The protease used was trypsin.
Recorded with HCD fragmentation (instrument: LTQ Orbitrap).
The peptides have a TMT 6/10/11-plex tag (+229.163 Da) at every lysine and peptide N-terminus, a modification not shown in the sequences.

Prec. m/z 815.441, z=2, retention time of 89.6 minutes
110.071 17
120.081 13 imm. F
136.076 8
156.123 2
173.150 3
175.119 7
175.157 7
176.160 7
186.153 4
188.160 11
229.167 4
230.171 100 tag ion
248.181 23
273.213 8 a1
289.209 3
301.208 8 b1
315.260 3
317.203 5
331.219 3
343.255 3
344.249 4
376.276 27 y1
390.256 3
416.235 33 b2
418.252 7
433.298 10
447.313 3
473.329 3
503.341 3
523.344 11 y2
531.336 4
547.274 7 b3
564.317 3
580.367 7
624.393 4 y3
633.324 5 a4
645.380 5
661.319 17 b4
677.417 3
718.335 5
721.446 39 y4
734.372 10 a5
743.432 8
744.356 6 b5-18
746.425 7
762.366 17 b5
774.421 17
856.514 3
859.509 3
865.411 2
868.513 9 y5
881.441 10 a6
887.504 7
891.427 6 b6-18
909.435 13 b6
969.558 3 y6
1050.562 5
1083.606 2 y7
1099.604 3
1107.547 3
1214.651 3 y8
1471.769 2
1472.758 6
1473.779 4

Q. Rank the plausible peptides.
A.
1. ADMNTFPTFK | 0.99

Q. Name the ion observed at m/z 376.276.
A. That's y1 at m/z 376.276, in other words the last residue (K), charge 1+.

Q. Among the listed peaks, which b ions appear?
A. b1, b2, b3, b4, b5 and b6.

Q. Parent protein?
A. ATP synthase peripheral stalk subunit F6, mitochondrial (ATP5PF, P18859), residues 85 to 94.

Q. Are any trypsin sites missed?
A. No site was missed.